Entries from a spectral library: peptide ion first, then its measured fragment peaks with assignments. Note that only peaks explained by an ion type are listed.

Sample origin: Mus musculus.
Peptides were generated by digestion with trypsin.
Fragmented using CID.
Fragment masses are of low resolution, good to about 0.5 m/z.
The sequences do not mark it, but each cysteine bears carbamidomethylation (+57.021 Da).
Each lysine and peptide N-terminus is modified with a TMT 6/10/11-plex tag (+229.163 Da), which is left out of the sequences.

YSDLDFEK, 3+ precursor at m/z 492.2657
326.71 <48>[y3(2+)] 376.21 <98>[y1] 377.23 <30>[y1+i] 384.24 <12>[y4(2+)] 412.35 <11>[b5(2+)] 480.15 <10>[b2]
481.09 <4>[b2+i] 485.81 <68>[b6(2+)] 505.25 <59>[y2] 506.17 <9>[y2+i] 550.26 <100>[b7(2+)] 595.01 <6>[b3]
708.18 <16>[b4] 709.23 <3>[b4+i] 823.20 <57>[b5] 824.27 <14>[b5+i] 970.21 <5>[b6]
Estimated confidence: high